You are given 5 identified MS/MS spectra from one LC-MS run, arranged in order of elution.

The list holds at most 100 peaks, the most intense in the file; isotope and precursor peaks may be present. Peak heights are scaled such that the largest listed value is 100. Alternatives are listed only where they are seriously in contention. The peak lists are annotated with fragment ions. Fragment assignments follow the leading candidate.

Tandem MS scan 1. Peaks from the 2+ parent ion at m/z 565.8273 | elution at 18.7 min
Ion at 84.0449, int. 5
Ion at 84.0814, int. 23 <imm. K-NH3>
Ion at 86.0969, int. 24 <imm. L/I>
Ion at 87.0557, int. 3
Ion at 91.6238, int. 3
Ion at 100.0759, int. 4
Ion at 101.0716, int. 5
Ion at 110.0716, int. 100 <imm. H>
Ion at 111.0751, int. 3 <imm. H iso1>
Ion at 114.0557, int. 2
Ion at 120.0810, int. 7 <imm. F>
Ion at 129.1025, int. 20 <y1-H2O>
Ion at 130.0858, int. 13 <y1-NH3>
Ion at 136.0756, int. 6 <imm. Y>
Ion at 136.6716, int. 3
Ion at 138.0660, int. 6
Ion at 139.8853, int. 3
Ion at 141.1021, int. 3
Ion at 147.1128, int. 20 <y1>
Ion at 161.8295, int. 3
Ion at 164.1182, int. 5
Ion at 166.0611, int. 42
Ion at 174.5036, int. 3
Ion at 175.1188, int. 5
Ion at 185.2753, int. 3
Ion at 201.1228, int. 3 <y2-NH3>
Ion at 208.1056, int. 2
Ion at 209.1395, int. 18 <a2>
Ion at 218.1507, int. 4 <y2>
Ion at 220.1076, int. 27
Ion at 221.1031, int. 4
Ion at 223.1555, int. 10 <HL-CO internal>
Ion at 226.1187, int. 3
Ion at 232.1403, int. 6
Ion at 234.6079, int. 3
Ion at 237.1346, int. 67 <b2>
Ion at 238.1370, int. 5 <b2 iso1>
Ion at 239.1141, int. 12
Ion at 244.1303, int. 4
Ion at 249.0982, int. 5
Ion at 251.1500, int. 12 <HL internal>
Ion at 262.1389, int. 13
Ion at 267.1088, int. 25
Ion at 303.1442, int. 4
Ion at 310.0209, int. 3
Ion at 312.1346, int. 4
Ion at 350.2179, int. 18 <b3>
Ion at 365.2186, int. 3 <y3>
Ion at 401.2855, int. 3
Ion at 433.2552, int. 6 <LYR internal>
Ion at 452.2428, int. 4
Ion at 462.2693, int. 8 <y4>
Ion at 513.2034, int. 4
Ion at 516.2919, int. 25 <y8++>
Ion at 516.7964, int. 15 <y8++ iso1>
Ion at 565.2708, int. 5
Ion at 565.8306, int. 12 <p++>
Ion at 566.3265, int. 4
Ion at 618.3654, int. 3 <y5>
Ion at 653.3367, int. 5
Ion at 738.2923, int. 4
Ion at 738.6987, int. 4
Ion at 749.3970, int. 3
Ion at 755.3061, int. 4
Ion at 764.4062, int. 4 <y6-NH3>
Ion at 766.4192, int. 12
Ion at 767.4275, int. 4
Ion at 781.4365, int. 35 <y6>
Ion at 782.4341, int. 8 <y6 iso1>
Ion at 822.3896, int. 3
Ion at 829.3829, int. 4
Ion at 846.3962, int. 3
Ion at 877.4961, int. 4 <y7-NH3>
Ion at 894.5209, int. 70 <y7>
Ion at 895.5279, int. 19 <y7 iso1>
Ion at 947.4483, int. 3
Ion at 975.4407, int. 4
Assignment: VHLYRPFAK - 99%
Precursor error: +0.4 ppm | From protein: Pyruvate:ferredoxin oxidoreductase (nifJ, E6MEU9) | Measured neutral mass: 1129.640 Da | Order taken from the database: none

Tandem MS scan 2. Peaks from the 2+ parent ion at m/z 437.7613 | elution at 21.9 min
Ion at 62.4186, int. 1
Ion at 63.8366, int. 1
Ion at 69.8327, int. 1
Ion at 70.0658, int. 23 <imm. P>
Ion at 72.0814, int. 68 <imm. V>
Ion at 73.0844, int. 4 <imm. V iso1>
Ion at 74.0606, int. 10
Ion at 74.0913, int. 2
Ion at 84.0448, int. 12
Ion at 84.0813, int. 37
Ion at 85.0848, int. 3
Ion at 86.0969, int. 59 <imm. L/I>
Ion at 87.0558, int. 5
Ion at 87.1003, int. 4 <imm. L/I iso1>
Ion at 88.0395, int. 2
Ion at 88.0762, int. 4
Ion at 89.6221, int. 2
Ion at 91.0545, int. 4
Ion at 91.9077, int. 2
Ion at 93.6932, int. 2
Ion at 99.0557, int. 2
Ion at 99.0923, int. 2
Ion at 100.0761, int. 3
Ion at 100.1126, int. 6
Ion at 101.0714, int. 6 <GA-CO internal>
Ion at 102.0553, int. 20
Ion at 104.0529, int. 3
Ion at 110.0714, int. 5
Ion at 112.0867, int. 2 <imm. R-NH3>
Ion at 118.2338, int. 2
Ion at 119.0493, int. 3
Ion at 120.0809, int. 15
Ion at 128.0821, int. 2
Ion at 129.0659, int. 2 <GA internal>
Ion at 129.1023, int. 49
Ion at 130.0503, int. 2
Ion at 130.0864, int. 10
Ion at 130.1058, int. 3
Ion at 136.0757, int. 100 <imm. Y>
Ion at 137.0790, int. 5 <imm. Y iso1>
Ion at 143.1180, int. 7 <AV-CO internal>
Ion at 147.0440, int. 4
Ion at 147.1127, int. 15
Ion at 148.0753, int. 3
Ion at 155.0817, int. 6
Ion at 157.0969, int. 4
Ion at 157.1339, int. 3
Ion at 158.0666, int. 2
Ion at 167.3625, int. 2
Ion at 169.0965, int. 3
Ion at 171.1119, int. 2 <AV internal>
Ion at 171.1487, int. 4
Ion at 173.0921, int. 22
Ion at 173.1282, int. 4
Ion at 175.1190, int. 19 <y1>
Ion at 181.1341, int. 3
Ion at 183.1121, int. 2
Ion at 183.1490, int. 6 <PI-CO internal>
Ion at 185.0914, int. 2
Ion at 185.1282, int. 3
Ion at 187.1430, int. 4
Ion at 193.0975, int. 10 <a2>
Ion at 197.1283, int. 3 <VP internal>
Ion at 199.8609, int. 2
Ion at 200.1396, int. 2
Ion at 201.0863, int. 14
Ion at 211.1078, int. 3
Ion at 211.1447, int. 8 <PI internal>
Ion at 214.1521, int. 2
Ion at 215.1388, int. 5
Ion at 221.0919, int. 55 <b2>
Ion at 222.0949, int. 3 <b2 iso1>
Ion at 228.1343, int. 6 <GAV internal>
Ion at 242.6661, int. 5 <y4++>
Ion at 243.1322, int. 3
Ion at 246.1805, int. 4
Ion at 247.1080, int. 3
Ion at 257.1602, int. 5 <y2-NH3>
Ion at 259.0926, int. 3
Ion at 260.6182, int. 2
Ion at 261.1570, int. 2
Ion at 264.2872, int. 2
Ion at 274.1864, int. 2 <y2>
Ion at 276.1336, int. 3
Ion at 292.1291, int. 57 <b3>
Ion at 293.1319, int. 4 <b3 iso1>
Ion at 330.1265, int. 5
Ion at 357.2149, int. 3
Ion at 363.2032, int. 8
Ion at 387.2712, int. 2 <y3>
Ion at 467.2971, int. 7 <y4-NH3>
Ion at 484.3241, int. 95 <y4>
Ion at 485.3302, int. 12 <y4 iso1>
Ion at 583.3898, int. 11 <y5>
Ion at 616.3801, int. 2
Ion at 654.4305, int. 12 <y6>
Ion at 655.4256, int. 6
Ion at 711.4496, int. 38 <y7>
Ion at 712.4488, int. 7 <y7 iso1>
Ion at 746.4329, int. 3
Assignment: YGAVPIVR - 99%
Precursor error: +0.9 ppm | From protein: Glycogen synthase (glgA, E6MEA2) | Measured neutral mass: 873.508 Da | Order taken from the database: none

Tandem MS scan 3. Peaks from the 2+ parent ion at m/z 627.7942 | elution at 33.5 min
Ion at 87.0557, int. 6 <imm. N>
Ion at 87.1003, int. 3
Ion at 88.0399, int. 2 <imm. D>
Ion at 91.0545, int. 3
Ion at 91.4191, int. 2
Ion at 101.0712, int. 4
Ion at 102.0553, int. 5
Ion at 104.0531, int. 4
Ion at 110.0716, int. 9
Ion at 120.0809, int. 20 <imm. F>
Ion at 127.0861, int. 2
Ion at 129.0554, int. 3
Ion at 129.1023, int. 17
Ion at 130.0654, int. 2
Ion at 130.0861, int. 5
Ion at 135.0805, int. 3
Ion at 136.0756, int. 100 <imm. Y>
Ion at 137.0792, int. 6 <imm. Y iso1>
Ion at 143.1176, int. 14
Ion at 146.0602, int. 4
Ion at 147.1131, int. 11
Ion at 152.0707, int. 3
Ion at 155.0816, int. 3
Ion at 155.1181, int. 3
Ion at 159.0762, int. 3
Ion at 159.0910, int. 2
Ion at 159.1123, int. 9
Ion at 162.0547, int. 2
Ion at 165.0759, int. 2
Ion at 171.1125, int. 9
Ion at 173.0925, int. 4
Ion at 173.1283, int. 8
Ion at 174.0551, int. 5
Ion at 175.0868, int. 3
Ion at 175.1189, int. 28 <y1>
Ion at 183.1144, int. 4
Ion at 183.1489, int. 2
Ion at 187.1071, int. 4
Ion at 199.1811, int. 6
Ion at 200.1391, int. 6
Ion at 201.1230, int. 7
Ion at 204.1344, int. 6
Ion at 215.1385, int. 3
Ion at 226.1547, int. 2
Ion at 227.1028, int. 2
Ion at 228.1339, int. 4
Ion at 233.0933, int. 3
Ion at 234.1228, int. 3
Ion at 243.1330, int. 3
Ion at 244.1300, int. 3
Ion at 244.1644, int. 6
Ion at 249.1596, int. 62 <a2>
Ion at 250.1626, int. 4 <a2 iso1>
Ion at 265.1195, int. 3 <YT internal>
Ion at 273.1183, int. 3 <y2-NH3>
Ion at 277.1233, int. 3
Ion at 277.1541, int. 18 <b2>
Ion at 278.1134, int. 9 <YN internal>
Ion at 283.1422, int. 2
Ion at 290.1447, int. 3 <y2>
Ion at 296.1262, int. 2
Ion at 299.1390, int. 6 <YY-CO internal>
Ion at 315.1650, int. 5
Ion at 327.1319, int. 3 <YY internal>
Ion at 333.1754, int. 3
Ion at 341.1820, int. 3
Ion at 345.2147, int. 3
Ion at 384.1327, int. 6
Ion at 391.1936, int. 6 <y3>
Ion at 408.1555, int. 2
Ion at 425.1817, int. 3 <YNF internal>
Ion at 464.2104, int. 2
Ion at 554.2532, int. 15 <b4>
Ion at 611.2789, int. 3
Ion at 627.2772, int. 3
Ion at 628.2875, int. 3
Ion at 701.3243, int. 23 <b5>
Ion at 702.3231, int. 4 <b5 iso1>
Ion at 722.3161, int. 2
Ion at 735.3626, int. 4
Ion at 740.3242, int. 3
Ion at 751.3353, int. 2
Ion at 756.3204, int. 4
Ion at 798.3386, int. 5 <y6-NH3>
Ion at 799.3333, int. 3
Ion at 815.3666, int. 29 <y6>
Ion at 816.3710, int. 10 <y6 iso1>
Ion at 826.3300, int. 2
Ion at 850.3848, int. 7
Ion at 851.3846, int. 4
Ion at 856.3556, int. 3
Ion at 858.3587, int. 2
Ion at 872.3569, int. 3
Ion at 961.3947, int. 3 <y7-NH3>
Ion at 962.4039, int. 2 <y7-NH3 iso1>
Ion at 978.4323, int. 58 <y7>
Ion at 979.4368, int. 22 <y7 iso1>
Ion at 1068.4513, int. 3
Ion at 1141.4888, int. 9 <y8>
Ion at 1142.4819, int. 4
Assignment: LYYNFYTDR - 99%
Precursor error: +1.7 ppm | From protein: Cytidylate kinase (HMP0721_0653, E6MF70) | Measured neutral mass: 1253.574 Da | Order taken from the database: none

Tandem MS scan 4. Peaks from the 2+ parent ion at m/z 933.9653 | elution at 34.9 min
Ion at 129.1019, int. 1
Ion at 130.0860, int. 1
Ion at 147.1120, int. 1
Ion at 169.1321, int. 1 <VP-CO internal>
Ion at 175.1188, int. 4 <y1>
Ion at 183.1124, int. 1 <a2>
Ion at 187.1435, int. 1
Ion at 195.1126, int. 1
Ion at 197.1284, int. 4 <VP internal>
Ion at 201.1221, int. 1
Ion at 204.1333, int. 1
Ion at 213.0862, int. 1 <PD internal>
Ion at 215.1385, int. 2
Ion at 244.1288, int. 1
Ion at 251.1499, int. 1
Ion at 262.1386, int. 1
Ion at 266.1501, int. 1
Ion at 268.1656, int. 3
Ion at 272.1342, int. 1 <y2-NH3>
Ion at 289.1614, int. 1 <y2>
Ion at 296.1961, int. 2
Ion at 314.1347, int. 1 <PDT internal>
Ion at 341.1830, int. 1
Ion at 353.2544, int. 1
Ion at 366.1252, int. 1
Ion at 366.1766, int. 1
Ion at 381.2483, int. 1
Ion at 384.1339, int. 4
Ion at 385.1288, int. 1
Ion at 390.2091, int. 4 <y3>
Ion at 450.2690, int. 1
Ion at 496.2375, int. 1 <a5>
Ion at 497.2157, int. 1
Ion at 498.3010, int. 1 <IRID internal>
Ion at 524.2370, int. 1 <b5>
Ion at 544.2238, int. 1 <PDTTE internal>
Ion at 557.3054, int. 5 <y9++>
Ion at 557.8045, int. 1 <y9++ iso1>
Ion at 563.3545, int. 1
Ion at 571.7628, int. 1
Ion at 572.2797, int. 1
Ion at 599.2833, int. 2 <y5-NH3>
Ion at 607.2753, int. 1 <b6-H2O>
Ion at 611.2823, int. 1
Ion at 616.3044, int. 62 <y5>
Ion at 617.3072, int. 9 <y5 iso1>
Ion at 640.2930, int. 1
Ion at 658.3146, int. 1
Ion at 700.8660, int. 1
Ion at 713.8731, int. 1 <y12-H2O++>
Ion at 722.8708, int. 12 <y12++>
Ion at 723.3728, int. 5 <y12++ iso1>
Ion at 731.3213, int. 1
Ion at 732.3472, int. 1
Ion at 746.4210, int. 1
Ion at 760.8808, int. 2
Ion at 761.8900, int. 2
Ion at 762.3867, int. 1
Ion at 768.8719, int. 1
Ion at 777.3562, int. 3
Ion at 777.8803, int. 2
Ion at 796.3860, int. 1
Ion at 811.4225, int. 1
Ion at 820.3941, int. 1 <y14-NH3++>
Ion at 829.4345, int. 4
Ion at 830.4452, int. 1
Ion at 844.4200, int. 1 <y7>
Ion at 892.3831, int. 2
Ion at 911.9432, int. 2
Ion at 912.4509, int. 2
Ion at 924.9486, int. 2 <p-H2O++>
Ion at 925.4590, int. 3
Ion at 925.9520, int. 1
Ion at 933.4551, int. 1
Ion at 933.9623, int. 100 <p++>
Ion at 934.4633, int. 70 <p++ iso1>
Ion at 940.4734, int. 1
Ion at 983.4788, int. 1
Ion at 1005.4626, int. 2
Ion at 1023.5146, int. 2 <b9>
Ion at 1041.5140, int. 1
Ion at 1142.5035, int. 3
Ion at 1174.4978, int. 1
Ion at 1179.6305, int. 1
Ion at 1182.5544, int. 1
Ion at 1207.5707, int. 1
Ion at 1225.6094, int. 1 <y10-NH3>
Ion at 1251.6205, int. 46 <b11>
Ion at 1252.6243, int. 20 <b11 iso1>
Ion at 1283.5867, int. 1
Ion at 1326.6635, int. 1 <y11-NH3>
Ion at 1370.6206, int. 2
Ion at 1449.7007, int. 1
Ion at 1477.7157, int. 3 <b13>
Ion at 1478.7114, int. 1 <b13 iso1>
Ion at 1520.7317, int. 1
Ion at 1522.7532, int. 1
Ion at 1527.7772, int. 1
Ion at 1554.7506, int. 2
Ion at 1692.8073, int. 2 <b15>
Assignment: (pyro)-QVPDTTEIRIDPETNR - 99%
Precursor error: +2.2 ppm | From protein: Electron transfer flavoprotein small subunit (etfB, E6MI06) | Measured neutral mass: 1865.916 Da | Order taken from the database: Q1-D4, T6-E7, I8-R9, I10-D11, P12-E13

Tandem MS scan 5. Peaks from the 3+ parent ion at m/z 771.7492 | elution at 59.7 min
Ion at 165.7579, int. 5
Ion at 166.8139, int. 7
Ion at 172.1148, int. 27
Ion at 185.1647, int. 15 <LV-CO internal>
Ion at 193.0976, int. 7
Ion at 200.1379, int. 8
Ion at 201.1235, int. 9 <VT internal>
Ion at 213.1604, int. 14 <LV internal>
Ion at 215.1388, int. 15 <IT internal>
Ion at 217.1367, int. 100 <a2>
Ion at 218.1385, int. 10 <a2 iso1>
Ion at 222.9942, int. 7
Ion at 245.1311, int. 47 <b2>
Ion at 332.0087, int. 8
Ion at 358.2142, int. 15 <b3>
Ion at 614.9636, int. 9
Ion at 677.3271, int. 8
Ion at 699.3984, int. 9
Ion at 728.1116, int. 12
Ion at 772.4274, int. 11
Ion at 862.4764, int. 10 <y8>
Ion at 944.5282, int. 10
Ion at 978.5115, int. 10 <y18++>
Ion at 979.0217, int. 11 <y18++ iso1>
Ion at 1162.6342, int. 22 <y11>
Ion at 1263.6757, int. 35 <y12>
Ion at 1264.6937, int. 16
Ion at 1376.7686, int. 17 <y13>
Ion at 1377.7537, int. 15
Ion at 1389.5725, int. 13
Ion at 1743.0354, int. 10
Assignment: MILVTTDYITGKDLAMLGMVK - 90%
Precursor error: +2.8 ppm | From protein: UPF0145 protein HMP0721_2405 (HMP0721_2405, E6MK69) | Measured neutral mass: 2312.226 Da | Order taken from the database: M1-I2, V4-Y8, G11-D13, L14-K21

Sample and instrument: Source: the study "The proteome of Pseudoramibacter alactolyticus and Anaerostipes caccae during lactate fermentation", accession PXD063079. Species in the dataset: Anaerostipes caccae and Pseudoramibacter alactolyticus. Cleavage enzyme: trypsin. Instrument: Q Exactive (fragmentation by HCD).